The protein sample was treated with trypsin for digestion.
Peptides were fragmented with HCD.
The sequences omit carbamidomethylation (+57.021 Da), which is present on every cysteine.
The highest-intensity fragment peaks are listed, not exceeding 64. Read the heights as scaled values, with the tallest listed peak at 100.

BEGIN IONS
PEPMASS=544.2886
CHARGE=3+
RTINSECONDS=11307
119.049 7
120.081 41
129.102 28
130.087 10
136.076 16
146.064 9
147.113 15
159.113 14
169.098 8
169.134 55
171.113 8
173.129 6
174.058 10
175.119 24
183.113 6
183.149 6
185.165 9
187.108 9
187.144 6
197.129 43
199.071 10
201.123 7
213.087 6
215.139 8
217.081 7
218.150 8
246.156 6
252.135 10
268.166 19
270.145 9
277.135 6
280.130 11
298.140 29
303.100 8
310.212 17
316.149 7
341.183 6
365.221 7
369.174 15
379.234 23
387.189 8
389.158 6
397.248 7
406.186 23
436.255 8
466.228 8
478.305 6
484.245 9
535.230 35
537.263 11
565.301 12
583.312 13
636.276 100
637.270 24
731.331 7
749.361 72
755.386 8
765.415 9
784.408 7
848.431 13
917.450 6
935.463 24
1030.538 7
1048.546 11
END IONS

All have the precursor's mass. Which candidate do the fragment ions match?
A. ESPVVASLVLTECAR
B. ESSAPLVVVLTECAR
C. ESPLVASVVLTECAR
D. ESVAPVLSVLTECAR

Candidate D: ESVAPVLSVLTECAR. Counting the matched b and y ions gives 10 for A, 8 for B, 8 for C and 14 for D.

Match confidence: firm, 99%
Assignments: 159.113 internal SV-CO, 169.098 internal AP, 169.134 internal PV-CO, 171.113 internal VA, 173.129 internal LS-CO, 175.119 y(1), 183.113 internal LS-H2O, 187.108 internal SV, 187.144 internal LT-CO, 197.129 internal PV, 199.071 b(2)-H2O, 201.123 internal LS, 215.139 internal LT, 217.081 b(2), 246.156 y(2), 268.166 internal VAP, 298.140 b(3)-H2O, 310.212 internal PVL, 316.149 b(3), 369.174 b(4)-H2O, 387.189 b(4), 389.158 y(3)-NH3, 406.186 y(3), 466.228 b(5)-H2O, 484.245 b(5), 535.230 y(4), 565.301 b(6)-H2O, 583.312 b(6), 636.276 y(5), 749.361 y(6), 765.415 b(8)-H2O, 848.431 y(7), 917.450 y(8)-H2O, 935.463 y(8), 1030.538 y(9)-H2O, 1048.546 y(9)